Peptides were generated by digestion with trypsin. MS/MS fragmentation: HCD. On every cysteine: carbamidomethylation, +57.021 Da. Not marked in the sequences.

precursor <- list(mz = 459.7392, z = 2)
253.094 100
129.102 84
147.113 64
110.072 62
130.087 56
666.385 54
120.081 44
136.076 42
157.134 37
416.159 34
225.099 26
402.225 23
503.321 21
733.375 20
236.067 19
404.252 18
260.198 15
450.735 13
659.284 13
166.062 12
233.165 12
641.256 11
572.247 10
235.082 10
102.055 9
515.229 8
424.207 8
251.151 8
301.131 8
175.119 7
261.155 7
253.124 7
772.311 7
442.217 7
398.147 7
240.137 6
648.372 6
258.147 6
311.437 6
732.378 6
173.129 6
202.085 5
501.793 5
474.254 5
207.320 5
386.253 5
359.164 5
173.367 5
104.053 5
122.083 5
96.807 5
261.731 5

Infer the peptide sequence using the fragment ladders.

From precursor m/z 459.7392 and charge 2+, the neutral mass comes to 917.464 Da.

Series: y; read from: C-terminus; start: water plus a proton (19.018):
y1 147.113: +128.095 = K
y2 260.198: +113.085 = L/I
y4 404.252: +144.054 = maybe G + S; order not shown
y5 503.321: +99.069 = V
y6 666.385: +163.064 = Y
What remains between the final y ion and the whole peptide (MH+)? 252.09 = maybe D + H; order not shown

In the b series, reading runs from the N-terminus and begins at a proton (1.007):
b2 253.094: +252.087 = maybe D + H; order not shown
b3 416.159: +163.065 = Y
b4 515.229: +99.070 = V
b5 572.247: +57.018 = G
b6 659.284: +87.037 = S
Subtract the last b ion from the whole peptide (MH+, less water): 241.18 = maybe K + L/I; order not shown

Partial sequence: <252.087>YVGSLK. Mass does not tell L from I, so L stands for either.

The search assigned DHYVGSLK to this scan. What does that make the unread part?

252.087 Da is DH, whose residues add up to 252.086.
Peptide mass: 917.461 Da (calculated).

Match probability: 0.99
Assigned peaks: 147.113 -> y1+ | 260.198 -> y2+ | 404.252 -> y4+ | 503.321 -> y5+ | 666.385 -> y6+ | 402.225 -> y7++ | 253.094 -> b2+ | 416.159 -> b3+ | 515.229 -> b4+ | 572.247 -> b5+ | 659.284 -> b6+ | 129.102 -> y1-H2O+ | 130.087 -> y1-NH3+ | 648.372 -> y6-H2O+ | 235.082 -> b2-H2O+ | 398.147 -> b3-H2O+ | 225.099 -> a2+ | 450.735 -> parent-H2O++ | 240.137 -> int. GSL-H2O | 258.147 -> int. GSL | 301.131 -> int. HY | 110.072 -> imm(H) | 136.076 -> imm(Y)